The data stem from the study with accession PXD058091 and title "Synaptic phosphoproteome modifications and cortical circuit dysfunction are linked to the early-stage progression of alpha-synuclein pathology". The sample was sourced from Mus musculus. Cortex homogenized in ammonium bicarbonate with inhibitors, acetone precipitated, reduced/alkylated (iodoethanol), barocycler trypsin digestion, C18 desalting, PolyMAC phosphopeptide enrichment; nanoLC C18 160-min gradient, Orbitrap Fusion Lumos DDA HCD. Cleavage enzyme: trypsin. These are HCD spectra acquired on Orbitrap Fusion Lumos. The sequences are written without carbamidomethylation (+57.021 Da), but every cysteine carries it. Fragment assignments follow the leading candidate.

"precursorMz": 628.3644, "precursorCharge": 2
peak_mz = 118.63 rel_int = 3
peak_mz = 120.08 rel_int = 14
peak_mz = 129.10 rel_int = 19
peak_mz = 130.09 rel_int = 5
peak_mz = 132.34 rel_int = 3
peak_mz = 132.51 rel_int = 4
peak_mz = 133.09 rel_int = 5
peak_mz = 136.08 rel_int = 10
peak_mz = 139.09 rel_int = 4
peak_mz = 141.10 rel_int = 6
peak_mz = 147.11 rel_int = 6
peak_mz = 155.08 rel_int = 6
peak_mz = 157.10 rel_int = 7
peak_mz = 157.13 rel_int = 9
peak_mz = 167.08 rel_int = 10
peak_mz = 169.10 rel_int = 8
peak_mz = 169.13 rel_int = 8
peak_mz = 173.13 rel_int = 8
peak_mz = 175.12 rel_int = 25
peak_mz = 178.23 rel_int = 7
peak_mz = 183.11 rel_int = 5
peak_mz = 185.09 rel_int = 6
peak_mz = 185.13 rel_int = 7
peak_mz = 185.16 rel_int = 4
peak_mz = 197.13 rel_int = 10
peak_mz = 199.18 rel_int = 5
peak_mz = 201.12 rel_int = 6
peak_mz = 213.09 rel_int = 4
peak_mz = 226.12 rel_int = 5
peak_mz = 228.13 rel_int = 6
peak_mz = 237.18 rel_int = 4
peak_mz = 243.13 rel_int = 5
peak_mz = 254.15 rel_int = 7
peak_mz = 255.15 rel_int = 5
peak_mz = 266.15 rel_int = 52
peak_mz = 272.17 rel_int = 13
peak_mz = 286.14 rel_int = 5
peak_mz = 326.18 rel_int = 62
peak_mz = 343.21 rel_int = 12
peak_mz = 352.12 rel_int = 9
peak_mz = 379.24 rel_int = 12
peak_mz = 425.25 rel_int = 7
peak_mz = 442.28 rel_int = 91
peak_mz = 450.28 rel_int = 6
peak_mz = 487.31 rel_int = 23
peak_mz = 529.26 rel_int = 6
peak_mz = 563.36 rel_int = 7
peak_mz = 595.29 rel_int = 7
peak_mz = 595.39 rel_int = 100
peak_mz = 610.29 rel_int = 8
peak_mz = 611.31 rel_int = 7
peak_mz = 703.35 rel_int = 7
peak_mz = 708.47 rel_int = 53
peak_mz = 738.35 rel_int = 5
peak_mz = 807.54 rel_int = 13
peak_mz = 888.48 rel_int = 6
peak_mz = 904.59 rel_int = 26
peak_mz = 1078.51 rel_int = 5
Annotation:
mz,ion
175.12,y1 +R
272.17,y2 +P
595.39,y5 +PII
708.47,y6 +I
807.54,y7 +V
904.59,y8 +P
185.13,b2 +AL
352.12,b3 +S(ph)
255.15,y2-NH3
487.31,y9-H3PO4(2+)
254.15,b3-H3PO4
563.36,b6-H3PO4
157.13,a2
Peptide call: ALS(ph)PVIPIIPR, probability 99%
Mass error: +3.3 ppm; Cleavages seen: 7 of 10; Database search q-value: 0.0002; Protein match: Histone-lysine N-methyltransferase 2D (Kmt2d, Q6PDK2); Residues: 4787-4797; Protein's organism: Mus musculus; Order not fixed by the main ion series: A1-L2, P7-I9